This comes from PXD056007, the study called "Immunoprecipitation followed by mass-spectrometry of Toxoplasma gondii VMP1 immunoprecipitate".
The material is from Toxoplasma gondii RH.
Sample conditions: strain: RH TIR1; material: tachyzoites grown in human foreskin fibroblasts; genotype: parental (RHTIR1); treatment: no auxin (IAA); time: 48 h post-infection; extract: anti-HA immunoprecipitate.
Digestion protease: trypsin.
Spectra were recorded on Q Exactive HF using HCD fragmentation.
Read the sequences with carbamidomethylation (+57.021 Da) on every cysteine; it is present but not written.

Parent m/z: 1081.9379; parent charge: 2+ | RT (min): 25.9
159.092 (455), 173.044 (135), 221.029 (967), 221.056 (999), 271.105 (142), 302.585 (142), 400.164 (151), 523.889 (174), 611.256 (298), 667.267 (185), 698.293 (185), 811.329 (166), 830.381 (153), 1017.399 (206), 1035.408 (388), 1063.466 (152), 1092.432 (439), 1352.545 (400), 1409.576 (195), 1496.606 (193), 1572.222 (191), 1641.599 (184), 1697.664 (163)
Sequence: HGSGSGQSSSYGPYGSGSGWSSS, probability 0.90
Modifications: none
Calculated mass: 2161.8573 Da
Intensity explained: 49%
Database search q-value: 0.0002
From protein: Hornerin (HRNR, Q86YZ3)
Location: 1954-1976
Observed mass: 2161.861 Da
Cleavage: one end was not made by the enzyme
Fragment annotation:
ion	m/z
imm W	159.092
b7	611.256
y7	667.267
b8	698.293
y9	811.329
b11-18	1017.399
b11	1035.408
b12	1092.432
b14	1352.545
b15	1409.576
b16	1496.606
b19	1697.664